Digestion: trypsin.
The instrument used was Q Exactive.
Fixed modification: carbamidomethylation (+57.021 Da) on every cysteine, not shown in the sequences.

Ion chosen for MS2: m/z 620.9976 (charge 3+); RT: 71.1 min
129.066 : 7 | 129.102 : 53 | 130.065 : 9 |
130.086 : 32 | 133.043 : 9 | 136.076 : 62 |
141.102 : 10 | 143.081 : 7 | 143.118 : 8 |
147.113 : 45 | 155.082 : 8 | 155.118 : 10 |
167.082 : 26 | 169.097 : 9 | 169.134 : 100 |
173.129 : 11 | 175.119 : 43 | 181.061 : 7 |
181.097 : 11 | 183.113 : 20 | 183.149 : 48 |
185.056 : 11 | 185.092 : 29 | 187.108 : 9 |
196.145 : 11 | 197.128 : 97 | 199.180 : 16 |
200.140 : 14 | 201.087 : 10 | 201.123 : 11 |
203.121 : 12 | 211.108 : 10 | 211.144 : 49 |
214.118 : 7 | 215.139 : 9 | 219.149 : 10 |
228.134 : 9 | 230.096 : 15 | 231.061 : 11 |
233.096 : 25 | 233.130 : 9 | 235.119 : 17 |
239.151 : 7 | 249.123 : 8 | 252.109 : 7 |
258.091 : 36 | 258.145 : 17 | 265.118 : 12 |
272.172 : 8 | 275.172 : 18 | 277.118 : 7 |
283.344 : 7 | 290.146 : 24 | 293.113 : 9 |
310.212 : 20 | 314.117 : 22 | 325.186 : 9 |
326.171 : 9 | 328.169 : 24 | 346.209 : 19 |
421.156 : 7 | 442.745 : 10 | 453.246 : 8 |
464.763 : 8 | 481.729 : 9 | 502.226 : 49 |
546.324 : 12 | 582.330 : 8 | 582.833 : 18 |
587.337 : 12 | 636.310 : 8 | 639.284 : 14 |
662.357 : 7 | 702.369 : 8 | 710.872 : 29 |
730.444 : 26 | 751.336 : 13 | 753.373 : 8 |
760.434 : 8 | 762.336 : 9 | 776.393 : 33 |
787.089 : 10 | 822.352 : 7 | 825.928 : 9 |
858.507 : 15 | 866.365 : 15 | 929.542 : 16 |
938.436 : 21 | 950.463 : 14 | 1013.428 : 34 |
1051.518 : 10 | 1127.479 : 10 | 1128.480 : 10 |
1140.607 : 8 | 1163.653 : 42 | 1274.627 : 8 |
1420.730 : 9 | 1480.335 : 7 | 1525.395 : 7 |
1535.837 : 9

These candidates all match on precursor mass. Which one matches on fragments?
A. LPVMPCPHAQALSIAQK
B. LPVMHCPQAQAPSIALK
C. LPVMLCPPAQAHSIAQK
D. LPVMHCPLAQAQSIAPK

Answer: A

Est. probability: 0.99
Annotation: 129.102 y1-18, 211.144 b2, 183.149 a2, 147.113 y1, 1163.653 y11, 776.393 y14^2+, 130.086 y1-17, 710.872 y13^2+, 730.444 y7, 328.169 int PVM, 310.212 b3, 346.209 y3, 275.172 y2, 258.145 y2-17, 929.542 y9, 858.507 y8, 546.324 y5, 1420.730 y13, 133.043 imm C(cam), 825.928 y15^2+, 582.330 y11^2+
Likely interfering peptide: EMAAEMM(+15.99)IGELHPDDR (3+, m/z 620.94): 175.119 y1, 290.146 y2, 502.226 y4, 639.284 y5, 938.436 y8, 1051.518 y9